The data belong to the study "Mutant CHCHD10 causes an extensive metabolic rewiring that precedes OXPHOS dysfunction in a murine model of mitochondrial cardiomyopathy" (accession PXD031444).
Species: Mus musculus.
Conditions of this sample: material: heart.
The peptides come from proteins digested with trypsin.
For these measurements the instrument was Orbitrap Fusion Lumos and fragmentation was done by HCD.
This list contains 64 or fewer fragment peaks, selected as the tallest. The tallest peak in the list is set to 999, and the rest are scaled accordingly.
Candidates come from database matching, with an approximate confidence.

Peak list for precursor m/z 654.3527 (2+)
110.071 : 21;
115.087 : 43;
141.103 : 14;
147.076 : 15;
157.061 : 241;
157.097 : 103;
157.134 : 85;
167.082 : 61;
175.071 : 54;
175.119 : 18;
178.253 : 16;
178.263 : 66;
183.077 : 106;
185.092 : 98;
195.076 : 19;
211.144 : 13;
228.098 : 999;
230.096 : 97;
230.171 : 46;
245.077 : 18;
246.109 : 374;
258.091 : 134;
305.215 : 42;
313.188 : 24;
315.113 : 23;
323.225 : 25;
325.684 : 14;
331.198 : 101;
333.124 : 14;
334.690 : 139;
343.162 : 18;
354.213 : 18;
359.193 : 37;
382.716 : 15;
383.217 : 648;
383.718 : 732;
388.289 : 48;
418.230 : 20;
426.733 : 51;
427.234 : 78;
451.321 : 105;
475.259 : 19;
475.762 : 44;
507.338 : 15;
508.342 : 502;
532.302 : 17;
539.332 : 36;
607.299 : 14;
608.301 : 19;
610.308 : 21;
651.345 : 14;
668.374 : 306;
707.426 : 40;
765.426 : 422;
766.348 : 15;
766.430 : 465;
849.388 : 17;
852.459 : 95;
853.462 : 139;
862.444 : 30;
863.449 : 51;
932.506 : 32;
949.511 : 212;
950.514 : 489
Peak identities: y1 +K[TMTpro] 451.321, y2 +G 508.342, y3 +C[Carbamidomethyl] 668.374, y4 +P 765.426, y5 +S 852.459, y5^2+ 426.733, y6 +P 949.511, y6^2+ 475.259, b2 +SS 175.071, b3 +A 246.109, b4 +I 359.193, y3-17 651.345, b2-18 157.061, b3-18 228.098, a2 147.076, a4 331.198, PS-28 internal 157.097, PS-18 internal 167.082, PS internal 185.092, IP internal 211.144, PC[Carbamidomethyl]-28 internal 230.096, PC[Carbamidomethyl] internal 258.091, PC[Carbamidomethyl]G internal 315.113, intact tag 305.215
Best hit: SSAIPSPC[Carbamidomethyl]GK[TMTpro] (secure)
Modifications: carbamidomethylation on C8 and a TMTpro tag on K10
Elemental formula: C49[13C]7H95N13[15N]2O18S
Monoisotopic mass: 1306.6876 Da
Mass error: +2.5 ppm
Organism: Mus musculus
Neutral mass: 1306.691 Da
Order taken from the database: none